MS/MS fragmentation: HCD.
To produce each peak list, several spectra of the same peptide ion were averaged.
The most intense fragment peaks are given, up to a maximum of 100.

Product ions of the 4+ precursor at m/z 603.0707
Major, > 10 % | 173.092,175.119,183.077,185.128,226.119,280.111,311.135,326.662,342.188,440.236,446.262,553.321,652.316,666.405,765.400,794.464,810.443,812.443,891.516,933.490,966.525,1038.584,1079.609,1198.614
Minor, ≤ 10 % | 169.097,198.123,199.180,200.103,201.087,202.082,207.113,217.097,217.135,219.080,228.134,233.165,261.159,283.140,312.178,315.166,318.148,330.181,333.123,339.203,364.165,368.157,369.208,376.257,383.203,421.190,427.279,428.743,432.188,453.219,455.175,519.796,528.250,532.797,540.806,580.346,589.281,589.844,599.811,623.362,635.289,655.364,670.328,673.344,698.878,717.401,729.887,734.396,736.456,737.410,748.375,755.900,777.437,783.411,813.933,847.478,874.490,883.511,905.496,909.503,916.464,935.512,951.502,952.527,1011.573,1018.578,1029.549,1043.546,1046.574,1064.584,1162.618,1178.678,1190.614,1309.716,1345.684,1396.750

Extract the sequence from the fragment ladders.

The precursor appears at m/z 603.0707 with charge 4+; its neutral mass is 2408.254 Da.

The y ladder begins at 19.018 (water plus a proton) and is read from the C-terminus:
y1 175.119: +156.101 = R
y2 312.178: +137.059 = H
y3 440.236: +128.058 = Q
y4 553.321: +113.085 = L/I
y5 666.405: +113.084 = L/I
y6 794.464: +128.059 = Q
y7 891.516: +97.052 = P
y8 1038.584: +147.068 = F
y ion 1198.614: +160.030 = a gap consistent with C + G
y ion 1345.684: +147.070 = F
Delta (MH+ - last y): 1063.58 = a stretch that the mass alone does not identify

b series, N-terminal residue first, counted from a proton (1.007):
b2 201.087: +200.080 = a gap consistent with A + E, or C + P
b ion 670.328: +469.241 = a stretch that the mass alone does not identify
b ion 783.411: +113.083 = L/I
b ion 951.502: +168.091 = a gap consistent with A + P
b ion 1064.584: +113.082 = L/I

The steps fix (200.080 Da)(469.241 Da)L(168.091 Da)LF(160.030 Da)FPQLLQHR, where a mass stands for residues that they leave open. Each L may be isoleucine.

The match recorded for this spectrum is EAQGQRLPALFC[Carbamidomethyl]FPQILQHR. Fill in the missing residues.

EA accounts for the 200.080 gap (calc. 200.080).
QGQR accounts for the 469.241 gap (calc. 469.240).
PA accounts for the 168.091 gap (calc. 168.090).
C[Carbamidomethyl] accounts for the 160.030 gap (calc. 160.031).
The whole peptide comes to 2408.254 Da, against 2408.254 measured.

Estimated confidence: very strong
Interpreted peaks:
- int. PA, 169.097
- a2, 173.092
- y1, 175.119
- b2-H2O, 183.077
- int. AL, 185.128
- int. PQ-CO, 198.123
- int. AQ, 200.103
- b2, 201.087
- int. PQ, 226.119
- int. LF-CO, 233.165
- int. LF, 261.159
- b3-H2O, 311.135
- y2, 312.178
- b6-H2O++, 326.662
- int. PQI, 339.203
- int. GQR, 342.188
- b4-H2O, 368.157
- b7-H2O++, 383.203
- int. LFC[Carbamidomethyl], 421.190
- y3, 440.236
- y7++, 446.262
- int. FC[Carbamidomethyl]F, 455.175
- y8++, 519.796
- b10++, 532.797
- y4, 553.321
- int. PQILQ, 580.346
- int. PALFC[Carbamidomethyl], 589.281
- y9++, 599.811
- b6-H2O, 652.316
- y5, 666.405
- b6, 670.328
- y10++, 673.344
- int. PQILQH, 717.401
- y11++, 729.887
- y12++, 765.400
- y6-NH3, 777.437
- b7, 783.411
- y6, 794.464
- y13++, 813.933
- y7-NH3, 874.490
- y7, 891.516
- b9-H2O, 933.490
- b9, 951.502
- y8, 1038.584
- b10-H2O, 1046.574
- b10, 1064.584
- y9, 1198.614
- y10, 1345.684